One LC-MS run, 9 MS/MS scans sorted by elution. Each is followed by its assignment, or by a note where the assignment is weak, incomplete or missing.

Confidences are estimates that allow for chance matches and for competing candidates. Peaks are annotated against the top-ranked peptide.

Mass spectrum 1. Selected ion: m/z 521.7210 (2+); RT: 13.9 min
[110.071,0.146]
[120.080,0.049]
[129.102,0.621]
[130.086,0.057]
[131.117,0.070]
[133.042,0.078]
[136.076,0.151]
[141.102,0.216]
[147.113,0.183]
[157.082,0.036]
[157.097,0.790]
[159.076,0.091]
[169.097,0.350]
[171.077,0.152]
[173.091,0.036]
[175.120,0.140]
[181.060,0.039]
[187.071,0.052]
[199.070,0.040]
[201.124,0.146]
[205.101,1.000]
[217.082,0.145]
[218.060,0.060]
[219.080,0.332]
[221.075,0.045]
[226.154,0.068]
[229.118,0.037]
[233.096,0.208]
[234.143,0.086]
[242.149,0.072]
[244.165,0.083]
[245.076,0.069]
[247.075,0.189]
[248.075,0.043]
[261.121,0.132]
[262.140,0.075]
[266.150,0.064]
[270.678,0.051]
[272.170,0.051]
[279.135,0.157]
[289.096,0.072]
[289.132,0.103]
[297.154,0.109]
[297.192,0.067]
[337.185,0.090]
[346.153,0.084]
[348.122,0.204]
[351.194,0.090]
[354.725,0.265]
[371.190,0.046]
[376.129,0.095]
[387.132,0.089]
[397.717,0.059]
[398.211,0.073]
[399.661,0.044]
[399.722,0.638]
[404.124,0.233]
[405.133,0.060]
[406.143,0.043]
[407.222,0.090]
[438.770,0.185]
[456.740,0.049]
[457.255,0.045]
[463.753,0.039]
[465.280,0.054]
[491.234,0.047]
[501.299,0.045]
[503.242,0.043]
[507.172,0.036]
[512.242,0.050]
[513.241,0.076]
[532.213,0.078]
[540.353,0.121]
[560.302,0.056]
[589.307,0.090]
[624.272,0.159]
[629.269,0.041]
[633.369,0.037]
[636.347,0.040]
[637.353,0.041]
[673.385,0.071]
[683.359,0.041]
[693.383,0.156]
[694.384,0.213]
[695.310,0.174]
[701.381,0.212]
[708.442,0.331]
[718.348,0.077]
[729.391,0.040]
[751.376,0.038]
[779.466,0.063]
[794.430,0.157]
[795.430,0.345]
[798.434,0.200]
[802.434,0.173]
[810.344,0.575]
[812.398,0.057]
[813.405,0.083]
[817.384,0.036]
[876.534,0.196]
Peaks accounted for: 279.135 (y2), 407.222 (y3), 624.272 (y5), 695.310 (y6), 810.344 (y7), 233.096 (b2), 348.122 (b3), 261.121 (y2-H2O), 205.101 (a2), 289.096 (AGC[Carbamidomethyl] internal), 346.153 (GC[Carbamidomethyl]K internal), 404.124 (DAGC[Carbamidomethyl] internal), 133.042 (immonium C(cam)), 136.076 (immonium Y)
Likeliest peptide: TMDAGC[Carbamidomethyl]KPY [0.55]

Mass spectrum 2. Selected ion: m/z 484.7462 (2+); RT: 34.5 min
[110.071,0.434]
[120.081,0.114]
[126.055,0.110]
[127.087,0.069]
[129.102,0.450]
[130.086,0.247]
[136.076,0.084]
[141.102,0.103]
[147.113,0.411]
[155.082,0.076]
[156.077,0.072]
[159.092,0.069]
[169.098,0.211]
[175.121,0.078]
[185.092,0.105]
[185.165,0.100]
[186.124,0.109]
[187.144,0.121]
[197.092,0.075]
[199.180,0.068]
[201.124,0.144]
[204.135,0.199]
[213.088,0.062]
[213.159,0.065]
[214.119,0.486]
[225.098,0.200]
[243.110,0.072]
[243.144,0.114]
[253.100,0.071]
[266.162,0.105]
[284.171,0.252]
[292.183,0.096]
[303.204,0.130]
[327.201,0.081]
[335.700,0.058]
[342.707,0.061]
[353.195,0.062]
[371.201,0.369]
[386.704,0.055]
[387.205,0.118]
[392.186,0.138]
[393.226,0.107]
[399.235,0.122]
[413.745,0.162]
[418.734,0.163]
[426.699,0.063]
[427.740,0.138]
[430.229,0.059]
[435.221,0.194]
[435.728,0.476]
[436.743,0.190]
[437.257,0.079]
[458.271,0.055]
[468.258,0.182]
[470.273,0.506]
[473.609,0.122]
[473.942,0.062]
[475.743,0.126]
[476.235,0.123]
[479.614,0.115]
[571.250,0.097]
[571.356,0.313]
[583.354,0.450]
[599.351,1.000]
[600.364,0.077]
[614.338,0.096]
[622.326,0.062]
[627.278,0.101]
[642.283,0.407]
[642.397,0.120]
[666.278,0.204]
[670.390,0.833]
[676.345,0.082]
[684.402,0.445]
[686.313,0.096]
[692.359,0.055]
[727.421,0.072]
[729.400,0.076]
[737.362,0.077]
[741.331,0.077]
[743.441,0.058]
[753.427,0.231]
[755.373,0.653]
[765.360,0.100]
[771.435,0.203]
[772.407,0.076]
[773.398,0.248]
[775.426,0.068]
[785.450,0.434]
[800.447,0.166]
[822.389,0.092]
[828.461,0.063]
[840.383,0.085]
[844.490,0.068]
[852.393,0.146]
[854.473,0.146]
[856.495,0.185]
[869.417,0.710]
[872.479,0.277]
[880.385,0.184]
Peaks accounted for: 147.113 (y1), 204.135 (y2), 303.204 (y3), 571.250 (y5), 642.283 (y6), 755.373 (y7), 869.417 (y8), 214.119 (b2), 327.201 (b3), 666.278 (b6), 765.360 (b7), 822.389 (b8), 129.102 (y1-H2O), 130.086 (y1-NH3), 737.362 (y7-H2O), 852.393 (y8-NH3), 426.699 (y8-NH3²⁺), 197.092 (b2-NH3), 186.124 (a2), 475.743 (prec-H2O²⁺), 476.235 (prec-NH3²⁺)
Likeliest peptide: VNLAMDVGK + a sodium ion in place of a proton (+21.982 Da) (site open) [0.90]

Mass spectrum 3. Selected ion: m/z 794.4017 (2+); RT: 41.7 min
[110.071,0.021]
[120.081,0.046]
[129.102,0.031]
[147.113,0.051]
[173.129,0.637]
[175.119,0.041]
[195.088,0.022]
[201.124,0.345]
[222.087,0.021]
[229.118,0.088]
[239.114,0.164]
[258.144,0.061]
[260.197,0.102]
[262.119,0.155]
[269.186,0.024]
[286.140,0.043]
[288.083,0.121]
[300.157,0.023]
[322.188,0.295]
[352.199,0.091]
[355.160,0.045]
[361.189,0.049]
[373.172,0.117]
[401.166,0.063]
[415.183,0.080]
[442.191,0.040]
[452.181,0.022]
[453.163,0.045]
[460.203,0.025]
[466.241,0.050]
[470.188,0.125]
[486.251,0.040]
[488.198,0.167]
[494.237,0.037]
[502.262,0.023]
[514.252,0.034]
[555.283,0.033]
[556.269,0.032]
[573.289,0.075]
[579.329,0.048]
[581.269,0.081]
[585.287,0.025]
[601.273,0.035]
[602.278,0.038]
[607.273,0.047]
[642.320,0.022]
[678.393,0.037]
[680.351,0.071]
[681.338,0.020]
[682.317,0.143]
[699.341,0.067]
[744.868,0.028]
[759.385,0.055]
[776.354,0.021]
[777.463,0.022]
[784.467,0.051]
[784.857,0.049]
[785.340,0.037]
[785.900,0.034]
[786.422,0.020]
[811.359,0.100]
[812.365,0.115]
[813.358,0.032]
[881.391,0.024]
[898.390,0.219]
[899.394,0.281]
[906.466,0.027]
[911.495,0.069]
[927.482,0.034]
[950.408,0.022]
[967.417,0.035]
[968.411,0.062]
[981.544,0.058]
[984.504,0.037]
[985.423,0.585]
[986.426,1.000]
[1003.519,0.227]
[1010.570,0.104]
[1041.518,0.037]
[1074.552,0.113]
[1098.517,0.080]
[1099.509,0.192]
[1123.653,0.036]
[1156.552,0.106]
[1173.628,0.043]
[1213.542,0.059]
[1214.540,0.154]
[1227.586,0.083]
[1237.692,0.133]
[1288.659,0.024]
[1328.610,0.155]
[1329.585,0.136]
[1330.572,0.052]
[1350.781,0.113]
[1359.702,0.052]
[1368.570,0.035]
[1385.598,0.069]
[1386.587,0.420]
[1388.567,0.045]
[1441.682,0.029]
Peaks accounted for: 147.113 (y1), 260.197 (y2), 906.466 (y8), 1003.519 (y9), 502.262 (y9²⁺), 1074.552 (y10), 1173.628 (y11), 1288.659 (y12), 1359.702 (y13), 680.351 (y13²⁺), 744.868 (y14²⁺), 229.118 (b2), 300.157 (b3), 415.183 (b4), 514.252 (b5), 585.287 (b6), 1328.610 (b13), 1441.682 (b14), 129.102 (y1-H2O), 201.124 (a2)
Likeliest peptide: VEADVAPPQVQGDLK and a sodium ion in place of a proton (+21.982 Da), position not fixed by the fragments [0.90]

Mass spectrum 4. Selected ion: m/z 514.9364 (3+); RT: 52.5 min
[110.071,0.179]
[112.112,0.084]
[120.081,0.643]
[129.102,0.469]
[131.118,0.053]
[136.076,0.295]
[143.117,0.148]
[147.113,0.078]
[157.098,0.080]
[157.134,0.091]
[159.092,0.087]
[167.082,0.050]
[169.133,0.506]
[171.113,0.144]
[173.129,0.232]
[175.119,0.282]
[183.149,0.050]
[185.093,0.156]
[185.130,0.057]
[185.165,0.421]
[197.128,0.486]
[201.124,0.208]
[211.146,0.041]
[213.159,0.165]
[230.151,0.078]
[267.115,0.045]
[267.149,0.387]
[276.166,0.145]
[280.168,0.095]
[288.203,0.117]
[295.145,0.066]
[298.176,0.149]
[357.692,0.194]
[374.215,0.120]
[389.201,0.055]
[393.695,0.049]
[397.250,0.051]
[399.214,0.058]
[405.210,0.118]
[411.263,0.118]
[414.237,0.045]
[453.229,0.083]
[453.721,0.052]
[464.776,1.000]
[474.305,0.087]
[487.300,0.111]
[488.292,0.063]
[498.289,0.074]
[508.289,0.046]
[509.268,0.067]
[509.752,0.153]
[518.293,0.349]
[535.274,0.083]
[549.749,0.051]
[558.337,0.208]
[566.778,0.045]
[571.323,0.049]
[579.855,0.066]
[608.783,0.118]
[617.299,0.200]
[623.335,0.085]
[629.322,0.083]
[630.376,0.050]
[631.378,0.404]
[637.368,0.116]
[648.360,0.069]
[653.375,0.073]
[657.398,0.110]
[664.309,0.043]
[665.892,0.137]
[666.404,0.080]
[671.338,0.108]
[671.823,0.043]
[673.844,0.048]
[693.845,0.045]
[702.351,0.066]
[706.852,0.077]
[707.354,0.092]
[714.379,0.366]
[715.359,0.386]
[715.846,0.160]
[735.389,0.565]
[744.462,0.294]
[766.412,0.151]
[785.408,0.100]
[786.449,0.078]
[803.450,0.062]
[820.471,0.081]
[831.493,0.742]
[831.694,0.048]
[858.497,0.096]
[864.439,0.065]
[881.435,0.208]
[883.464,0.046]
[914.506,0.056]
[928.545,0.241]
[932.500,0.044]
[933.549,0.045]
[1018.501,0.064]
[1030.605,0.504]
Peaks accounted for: 175.119 (y1), 474.305 (y4), 637.368 (y5), 766.412 (y6), 881.435 (y7), 1018.501 (y8), 509.752 (y8²⁺), 566.778 (y9²⁺), 617.299 (y10²⁺), 673.844 (y11²⁺), 702.351 (y12²⁺), 197.128 (b2), 411.263 (b4), 389.201 (b7²⁺), 453.721 (b8²⁺), 608.783 (y10-NH3²⁺), 693.845 (y12-NH3²⁺), 112.112 (a1), 169.133 (a2), 509.268 (prec-NH3³⁺), 110.071 (immonium H), 136.076 (immonium Y)
Likeliest peptide: [Delta:H(2)C(2)]-IGITNHDEYSLVR [0.65]

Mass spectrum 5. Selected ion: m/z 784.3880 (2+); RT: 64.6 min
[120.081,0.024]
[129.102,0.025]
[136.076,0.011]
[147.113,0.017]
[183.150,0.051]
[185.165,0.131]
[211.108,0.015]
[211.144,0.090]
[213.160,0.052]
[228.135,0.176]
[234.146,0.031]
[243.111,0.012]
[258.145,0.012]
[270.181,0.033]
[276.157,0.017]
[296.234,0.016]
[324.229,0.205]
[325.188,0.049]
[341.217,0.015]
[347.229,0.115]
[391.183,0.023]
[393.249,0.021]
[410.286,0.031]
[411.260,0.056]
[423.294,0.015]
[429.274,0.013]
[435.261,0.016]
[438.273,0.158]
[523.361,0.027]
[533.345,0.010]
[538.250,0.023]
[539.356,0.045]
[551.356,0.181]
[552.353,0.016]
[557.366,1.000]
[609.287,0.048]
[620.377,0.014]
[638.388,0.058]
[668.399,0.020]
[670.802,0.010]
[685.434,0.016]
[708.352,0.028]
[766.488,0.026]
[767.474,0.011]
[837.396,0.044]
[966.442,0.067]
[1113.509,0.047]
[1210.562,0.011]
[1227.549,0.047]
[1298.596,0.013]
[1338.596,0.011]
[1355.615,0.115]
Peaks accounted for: 147.113 (y1), 276.157 (y2), 391.183 (y3), 538.250 (y4), 609.287 (y5), 708.352 (y6), 837.396 (y7), 966.442 (y8), 1113.509 (y9), 1227.549 (y10), 1298.596 (y11), 1355.615 (y12), 213.160 (b2), 270.181 (b3), 341.217 (b4), 129.102 (y1-H2O), 258.145 (y2-H2O), 1338.596 (y12-NH3), 185.165 (a2), 228.135 (VGA internal), 243.111 (GAN internal), 120.081 (immonium F)
Likeliest peptide: LVGANFEEVAFDEK [0.99]

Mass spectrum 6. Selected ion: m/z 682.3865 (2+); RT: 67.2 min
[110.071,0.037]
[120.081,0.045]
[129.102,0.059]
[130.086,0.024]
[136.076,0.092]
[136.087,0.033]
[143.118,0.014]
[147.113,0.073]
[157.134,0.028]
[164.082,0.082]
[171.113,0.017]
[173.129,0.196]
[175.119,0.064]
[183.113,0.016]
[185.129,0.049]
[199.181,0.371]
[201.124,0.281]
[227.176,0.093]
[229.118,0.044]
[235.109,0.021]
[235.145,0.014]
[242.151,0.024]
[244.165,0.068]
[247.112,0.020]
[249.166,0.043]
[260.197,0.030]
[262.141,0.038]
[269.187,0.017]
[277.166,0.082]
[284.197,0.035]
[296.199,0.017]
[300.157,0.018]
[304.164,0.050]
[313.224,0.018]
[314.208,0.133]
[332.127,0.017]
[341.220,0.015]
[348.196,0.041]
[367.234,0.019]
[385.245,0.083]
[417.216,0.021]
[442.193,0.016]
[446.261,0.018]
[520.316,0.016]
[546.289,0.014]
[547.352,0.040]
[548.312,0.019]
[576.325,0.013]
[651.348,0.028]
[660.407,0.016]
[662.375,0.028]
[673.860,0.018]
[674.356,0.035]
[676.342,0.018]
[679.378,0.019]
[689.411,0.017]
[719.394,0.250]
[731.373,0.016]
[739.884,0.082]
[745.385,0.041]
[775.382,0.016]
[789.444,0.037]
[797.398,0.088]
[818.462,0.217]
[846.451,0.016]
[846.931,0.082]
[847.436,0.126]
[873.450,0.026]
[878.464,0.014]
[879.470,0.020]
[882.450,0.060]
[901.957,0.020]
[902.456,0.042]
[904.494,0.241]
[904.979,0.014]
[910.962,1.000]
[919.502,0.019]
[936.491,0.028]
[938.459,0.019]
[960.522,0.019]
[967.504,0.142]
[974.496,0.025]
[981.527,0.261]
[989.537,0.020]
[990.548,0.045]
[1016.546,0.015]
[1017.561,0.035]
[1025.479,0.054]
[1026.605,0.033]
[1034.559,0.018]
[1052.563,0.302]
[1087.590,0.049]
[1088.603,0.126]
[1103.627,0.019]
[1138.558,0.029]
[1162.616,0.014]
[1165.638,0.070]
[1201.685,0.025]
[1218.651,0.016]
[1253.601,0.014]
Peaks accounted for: 147.113 (y1), 262.141 (y2), 446.261 (y4), 676.342 (y6), 789.444 (y7), 846.451 (y8), 1016.546 (y10), 1087.590 (y11), 164.082 (b1), 277.166 (b2), 989.537 (b10), 129.102 (y1-H2O), 130.086 (y1-NH3), 136.087 (a1), 249.166 (a2), 673.860 (prec-NH3²⁺), 110.071 (immonium H)
Likeliest peptide: [Delta:H(2)C(2)]-HLAGLGLTEAIDK [0.40]

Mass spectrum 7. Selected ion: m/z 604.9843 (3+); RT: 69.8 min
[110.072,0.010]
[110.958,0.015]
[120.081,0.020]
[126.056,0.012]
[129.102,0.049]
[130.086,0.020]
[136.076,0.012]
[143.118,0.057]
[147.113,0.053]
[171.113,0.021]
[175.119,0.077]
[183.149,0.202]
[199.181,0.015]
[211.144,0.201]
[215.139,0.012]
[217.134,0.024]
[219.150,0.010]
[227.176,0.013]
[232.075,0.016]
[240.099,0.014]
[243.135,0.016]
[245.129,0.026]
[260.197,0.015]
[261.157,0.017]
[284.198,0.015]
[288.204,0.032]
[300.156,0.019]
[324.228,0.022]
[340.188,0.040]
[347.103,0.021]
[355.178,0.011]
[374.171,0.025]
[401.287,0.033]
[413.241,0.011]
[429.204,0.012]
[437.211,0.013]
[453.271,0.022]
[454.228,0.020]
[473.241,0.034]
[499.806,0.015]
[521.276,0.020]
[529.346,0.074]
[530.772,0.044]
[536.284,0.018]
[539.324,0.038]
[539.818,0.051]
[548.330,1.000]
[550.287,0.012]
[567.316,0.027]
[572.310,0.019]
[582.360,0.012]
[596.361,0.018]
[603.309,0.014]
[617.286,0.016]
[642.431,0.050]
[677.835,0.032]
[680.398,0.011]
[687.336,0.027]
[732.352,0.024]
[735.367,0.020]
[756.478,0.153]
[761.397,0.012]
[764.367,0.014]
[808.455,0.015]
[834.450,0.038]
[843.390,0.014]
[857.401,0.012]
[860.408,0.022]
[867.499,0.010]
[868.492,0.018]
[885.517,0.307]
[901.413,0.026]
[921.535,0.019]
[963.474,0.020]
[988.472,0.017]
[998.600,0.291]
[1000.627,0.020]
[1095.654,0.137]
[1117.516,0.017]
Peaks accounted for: 147.113 (y1), 261.157 (y2), 603.309 (y5), 732.352 (y6), 860.408 (y7), 988.472 (y8), 1117.516 (y9), 171.113 (b2), 284.198 (b3), 129.102 (y1-H2O), 130.086 (y1-NH3), 843.390 (y7-NH3), 143.118 (a2)
Likeliest peptide: GIILDALEQQEDNINK [0.90]

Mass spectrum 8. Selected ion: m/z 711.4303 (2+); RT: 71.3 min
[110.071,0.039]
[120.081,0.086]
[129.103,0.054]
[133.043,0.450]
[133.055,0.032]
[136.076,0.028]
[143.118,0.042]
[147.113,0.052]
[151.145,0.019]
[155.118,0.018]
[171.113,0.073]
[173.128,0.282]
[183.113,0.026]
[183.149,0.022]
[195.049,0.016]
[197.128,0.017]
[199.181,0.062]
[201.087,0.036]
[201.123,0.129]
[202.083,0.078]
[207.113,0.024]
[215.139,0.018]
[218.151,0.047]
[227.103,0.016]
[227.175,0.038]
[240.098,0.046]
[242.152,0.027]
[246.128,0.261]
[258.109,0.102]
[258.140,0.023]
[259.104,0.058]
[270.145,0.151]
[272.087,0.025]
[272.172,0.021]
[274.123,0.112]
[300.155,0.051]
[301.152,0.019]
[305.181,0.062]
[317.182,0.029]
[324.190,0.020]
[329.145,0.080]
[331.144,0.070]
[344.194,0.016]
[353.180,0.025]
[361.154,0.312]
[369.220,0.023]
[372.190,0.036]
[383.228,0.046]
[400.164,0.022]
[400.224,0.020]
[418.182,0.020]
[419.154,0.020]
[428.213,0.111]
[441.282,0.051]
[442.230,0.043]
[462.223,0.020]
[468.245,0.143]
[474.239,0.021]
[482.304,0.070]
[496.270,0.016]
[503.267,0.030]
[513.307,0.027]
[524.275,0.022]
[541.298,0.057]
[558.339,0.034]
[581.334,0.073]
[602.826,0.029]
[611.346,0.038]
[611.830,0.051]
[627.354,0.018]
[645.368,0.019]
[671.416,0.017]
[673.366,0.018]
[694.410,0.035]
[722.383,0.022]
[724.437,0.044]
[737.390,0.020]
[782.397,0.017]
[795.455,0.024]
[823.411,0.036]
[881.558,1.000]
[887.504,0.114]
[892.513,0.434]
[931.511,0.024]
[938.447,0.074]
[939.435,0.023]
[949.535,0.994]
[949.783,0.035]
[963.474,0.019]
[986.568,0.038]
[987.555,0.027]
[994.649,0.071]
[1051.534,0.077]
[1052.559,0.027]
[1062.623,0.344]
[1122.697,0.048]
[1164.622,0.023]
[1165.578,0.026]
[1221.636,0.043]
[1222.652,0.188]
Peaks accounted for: 558.339 (y5), 671.416 (y6), 881.558 (y8), 441.282 (y8²⁺), 994.649 (y9), 1122.697 (y10), 171.113 (b2), 300.155 (b3), 428.213 (b4), 541.298 (b5), 524.275 (b5-NH3), 143.118 (a2), 513.307 (a5)
Likeliest peptide: VAEQIPLLVQGVR [0.98]

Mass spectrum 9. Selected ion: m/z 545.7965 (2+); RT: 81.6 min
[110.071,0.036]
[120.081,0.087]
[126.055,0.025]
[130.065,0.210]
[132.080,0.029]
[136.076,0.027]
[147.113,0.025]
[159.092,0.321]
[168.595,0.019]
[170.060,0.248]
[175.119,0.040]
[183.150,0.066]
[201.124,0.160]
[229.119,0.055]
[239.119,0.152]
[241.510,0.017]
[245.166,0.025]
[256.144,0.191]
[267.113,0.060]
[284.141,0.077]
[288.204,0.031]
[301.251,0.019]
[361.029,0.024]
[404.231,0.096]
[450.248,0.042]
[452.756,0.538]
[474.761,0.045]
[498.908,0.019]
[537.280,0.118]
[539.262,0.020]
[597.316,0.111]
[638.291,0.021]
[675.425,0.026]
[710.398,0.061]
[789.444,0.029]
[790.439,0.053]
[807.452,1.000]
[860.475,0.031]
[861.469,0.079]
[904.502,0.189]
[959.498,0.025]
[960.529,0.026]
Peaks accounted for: 175.119 (y1), 450.248 (y4), 597.316 (y5), 710.398 (y6), 807.452 (y7), 404.231 (y7²⁺), 904.502 (y8), 452.756 (y8²⁺), 284.141 (b2), 256.144 (a2), 537.280 (prec-NH3²⁺), 120.081 (immonium F), 159.092 (immonium W)
Likeliest peptide: WPPIFFGAR [0.99]

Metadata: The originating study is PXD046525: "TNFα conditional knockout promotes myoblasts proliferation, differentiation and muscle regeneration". Sample origin: Mus musculus. Conditions of this sample: material: primary myoblasts; genotype: floxed control (Tnf flox); time: 2 days differentiation; extract: cytoplasmic protein fraction. Protease for the digest: trypsin. Instrument and fragmentation method: Orbitrap Exploris 480, HCD.